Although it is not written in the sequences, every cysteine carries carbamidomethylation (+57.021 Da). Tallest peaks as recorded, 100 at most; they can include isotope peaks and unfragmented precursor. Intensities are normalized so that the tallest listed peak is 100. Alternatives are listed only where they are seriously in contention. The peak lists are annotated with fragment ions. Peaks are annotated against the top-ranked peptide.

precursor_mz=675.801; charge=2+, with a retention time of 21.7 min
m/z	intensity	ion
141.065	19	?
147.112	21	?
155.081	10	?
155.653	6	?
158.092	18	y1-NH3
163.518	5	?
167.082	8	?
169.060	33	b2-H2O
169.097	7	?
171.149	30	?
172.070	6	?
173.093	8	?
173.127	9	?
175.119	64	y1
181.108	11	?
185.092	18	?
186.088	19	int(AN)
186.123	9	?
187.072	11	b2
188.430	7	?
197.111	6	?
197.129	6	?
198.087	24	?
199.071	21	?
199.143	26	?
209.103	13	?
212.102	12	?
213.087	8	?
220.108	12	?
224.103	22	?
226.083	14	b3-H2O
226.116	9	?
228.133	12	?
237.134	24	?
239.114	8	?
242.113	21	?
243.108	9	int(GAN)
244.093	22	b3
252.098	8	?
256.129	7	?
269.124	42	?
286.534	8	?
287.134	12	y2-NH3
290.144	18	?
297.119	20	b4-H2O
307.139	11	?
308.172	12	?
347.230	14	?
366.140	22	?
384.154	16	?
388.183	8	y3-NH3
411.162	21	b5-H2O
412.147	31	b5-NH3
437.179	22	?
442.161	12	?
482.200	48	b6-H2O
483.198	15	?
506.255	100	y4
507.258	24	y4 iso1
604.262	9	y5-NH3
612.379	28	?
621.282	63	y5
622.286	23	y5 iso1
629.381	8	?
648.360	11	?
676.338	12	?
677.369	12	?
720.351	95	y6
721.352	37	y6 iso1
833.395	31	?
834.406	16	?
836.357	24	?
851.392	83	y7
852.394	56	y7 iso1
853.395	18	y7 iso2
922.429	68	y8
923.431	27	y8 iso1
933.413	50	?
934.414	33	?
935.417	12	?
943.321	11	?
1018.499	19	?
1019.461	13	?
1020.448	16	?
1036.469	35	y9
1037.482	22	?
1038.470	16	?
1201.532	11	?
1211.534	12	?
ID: EGGANAMVDTTER
Confidence: almost certain
Competing matches: nothing close
Mods: none
Formula: C52H87N17O23S
Bonds covered: 9 of 12
Source protein: COP9 signalosome complex subunit 6 (MMYC01_203588, A0A175W9P2)
Observed mass: 1349.587 Da
Order taken from the database: E1-G2, T10-E12

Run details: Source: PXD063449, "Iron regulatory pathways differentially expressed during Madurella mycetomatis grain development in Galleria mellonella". The sample originates from Madurella mycetomatis. The sample: strain: MM55; material: mycelia; treatment: iron limitation; time: 7 days; medium: iron-deplete yeast nitrogen base with glucose and glutamine, pH 6.5; extract: SDS lysate, FASP tryptic digest. For digestion, trypsin was used. The spectra come from Q Exactive, and fragmentation was by HCD.